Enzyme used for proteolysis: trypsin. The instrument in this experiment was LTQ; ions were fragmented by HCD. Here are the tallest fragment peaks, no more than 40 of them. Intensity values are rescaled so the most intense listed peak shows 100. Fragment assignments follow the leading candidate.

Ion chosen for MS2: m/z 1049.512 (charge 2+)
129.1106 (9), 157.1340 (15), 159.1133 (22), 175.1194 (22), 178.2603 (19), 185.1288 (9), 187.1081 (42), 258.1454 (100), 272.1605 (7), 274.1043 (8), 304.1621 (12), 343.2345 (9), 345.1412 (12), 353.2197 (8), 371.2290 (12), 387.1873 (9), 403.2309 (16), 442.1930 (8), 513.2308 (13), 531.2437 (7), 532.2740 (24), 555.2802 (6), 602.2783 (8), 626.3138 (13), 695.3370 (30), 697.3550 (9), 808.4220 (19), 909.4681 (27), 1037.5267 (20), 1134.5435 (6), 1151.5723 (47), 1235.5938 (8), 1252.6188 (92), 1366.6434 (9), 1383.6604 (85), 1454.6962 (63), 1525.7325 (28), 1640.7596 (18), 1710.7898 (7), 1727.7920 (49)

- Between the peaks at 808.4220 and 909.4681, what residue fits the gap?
  The step is 101.0461; threonine (T) has residue mass 101.0477 and matches it.

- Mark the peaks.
  int AI-CO = 157.13, a2 = 159.11, y1 = 175.12, int AI = 185.13, b2 = 187.11, b3 = 258.15, int AIS = 272.16, int SDA = 274.10, y2 = 304.16, a4 = 343.23, int SDAA = 345.14, b4-H2O = 353.22, b4 = 371.23, int AISD = 387.19, y3 = 403.23, y4 = 532.27, b6-H2O = 555.28, b7-H2O = 626.31, y5 = 695.34, b8-H2O = 697.36, y6 = 808.42, y7 = 909.47, y8 = 1037.53, y9-NH3 = 1134.54, y9 = 1151.57, y10-NH3 = 1235.59, y10 = 1252.62, y11-NH3 = 1366.64, y11 = 1383.66, y12 = 1454.70, y13 = 1525.73, y14 = 1640.76, y15 = 1727.79

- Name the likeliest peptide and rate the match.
  1) SVAISDAAMTNQTLYEVER [firm]

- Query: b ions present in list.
  b2, b3 and b4.

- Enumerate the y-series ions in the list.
  y1, y2, y3, y4, y5, y6, y7, y8, y9, y10, y11, y12, y13, y14 and y15.

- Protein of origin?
  Plasmid partitioning protein RepAb (repAb, Q2K288), residues 353 to 371.

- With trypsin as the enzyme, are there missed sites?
  No missed cleavages.